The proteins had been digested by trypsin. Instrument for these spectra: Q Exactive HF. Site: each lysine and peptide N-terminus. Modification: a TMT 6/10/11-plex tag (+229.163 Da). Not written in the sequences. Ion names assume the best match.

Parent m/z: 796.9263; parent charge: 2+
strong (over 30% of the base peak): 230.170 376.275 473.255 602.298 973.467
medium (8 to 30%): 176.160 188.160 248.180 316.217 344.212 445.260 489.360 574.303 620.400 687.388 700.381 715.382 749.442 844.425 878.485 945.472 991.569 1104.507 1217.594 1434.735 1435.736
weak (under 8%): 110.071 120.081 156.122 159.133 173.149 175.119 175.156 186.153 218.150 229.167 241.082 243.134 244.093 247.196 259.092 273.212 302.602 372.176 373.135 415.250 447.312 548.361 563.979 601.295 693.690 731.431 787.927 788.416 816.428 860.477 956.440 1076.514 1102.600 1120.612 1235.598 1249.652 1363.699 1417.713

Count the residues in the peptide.
Length: 9 residues.

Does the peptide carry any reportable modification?
No, none.

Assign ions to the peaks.
- 376.275: y1
- 489.360: y2
- 620.400: y3
- 749.442: y4
- 878.485: y5
- 991.569: y6
- 1120.612: y7
- 1249.652: y8
- 344.212: b1
- 473.255: b2
- 602.298: b3
- 715.382: b4
- 844.425: b5
- 973.467: b6
- 1104.507: b7
- 1217.594: b8
- 731.431: y4-H2O
- 860.477: y5-H2O
- 1102.600: y7-H2O
- 956.440: b6-NH3
- 316.217: a1
- 445.260: a2
- 574.303: a3
- 687.388: a4
- 816.428: a5
- 945.472: a6
- 1076.514: a7
- 787.927: p-H2O++
- 788.416: p-NH3++
- 241.082: int(EE-H2O)
- 243.134: int(EI)
- 259.092: int(EE)
- 372.176: int(EEI)
- 230.170: intact tag

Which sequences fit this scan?
NEEIEEMLK
Chance of being right: 0.99
Not ruled out: none